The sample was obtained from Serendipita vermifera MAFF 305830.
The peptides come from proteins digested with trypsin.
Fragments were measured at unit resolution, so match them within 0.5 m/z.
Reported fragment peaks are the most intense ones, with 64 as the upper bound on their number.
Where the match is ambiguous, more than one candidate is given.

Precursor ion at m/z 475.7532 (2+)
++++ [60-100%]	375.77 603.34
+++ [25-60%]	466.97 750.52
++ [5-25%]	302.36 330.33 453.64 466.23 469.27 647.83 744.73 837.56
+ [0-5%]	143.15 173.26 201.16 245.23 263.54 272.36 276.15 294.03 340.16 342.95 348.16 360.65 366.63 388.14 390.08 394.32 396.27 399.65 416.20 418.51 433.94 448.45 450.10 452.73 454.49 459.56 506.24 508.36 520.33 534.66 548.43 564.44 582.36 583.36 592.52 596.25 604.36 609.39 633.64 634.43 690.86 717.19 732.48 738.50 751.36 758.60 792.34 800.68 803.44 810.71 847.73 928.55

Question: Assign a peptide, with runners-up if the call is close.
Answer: LSFPTGNSK (0.99)

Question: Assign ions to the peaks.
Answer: 201.16 = b2, 302.36 = y6++, 330.33 = b3-H2O or y3-H2O, 375.77 = y7++, 388.14 = y4-NH3, 466.97 = p-H2O++, 506.24 = y5, 603.34 = y6, 604.36 = y6 isotope, 732.48 = y7-H2O, 750.52 = y7, 751.36 = y7 isotope, 837.56 = y8

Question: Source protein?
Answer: Uncharacterized protein (M408DRAFT_59130, A0A0C3BBU8), residues 196 to 204.

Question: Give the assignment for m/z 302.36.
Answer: m/z 302.36 corresponds to y6++, i.e. the last 6 residues (PTGNSK), charge 2+.

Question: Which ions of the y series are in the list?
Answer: y5, y6, y7 and y8.

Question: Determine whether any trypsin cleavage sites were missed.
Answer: No, none.